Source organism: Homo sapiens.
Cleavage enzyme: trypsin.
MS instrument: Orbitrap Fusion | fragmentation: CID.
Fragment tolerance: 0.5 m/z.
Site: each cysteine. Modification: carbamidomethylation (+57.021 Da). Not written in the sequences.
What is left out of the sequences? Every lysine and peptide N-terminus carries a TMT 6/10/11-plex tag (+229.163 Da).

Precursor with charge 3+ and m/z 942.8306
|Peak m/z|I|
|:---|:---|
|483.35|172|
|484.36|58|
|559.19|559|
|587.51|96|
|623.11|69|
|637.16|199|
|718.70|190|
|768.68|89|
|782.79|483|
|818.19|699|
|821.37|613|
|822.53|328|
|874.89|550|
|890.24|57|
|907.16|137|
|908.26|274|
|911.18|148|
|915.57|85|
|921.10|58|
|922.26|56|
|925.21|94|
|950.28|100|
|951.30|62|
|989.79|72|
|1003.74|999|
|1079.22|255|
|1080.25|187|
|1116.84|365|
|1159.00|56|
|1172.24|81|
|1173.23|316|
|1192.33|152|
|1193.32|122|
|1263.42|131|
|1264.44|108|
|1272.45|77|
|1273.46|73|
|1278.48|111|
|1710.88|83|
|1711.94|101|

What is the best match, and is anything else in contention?
RVPANYADGVYQALEEPQLPNPR
Probability correct: 0.99

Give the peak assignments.
1003.74 is b16++; 818.19 is b13++; 821.37 is y7; 559.19 is b8++; 874.89 is b14++; 782.79 is b12++; 822.53 is y7 13C; 1173.23 is b9; 1079.22 is y9; 637.16 is b10++; 718.70 is b11++; 1080.25 is y9 13C; 483.35 is y4; 1192.33 is y10; 1263.42 is y11; 1193.32 is y10 13C; 1278.48 is b21++; 1264.44 is y11 13C; 1711.94 is y15 13C; 950.28 is y8; 587.51 is b9++; 768.68 is y13-H2O++; 1710.88 is y15; 1172.24 is b19++; 1272.45 is b10; 1273.46 is b10 13C; 623.11 is y11-H2O++; 951.30 is y8 13C; 484.36 is y4 13C